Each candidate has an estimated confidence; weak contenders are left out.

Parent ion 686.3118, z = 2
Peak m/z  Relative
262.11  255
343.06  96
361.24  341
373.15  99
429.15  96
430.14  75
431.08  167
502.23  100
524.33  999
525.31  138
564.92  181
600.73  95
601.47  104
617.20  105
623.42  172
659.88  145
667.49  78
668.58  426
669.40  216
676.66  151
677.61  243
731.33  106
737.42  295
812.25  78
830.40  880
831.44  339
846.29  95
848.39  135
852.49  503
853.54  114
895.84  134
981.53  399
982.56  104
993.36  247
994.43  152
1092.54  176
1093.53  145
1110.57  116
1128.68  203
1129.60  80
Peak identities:
mz,ion
262.11,y2 +SR
361.24,y3 +V
524.33,y4 +Y
623.42,y5 +V
737.42,y6 +N
852.49,y7 +D
981.53,y8 +E
1128.68,y9 +F
564.92,y9++
848.39,b7
1110.57,b9 +YV
373.15,b3-H2O
502.23,b4-H2O
617.20,b5-H2O
731.33,b6-H2O
830.40,b7-H2O
993.36,b8-H2O
1092.54,b9-H2O
677.61,precursor-H2O++
525.31,y4 iso1
831.44,b7-H2O iso1
853.54,y7 iso1
982.56,y8 iso1
1129.60,y9 iso1
What it could be:
* ENFEDNVYVSR - 0.99
Molecular formula: C59H86N16O22
Precursor mass error: -0.9 ppm
Cleavages seen: 8 of 10
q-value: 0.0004
Residues the ladder does not order: E1-N2, S10-R11

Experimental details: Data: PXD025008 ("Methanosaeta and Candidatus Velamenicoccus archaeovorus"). Sample details: run type: fraction series; organism: Methanosaeta and Candidatus Velamenicoccus archaeovorus (enrichment culture); material: cells; medium: methanogenic medium with limonene as carbon source; extract: 10 000 S pellet (10kS cells); fraction: gel slice 01. Proteolytic enzyme: trypsin. Instrument: LTQ Orbitrap Velos; fragmentation: CID. Fragment tolerance: 0.5 m/z.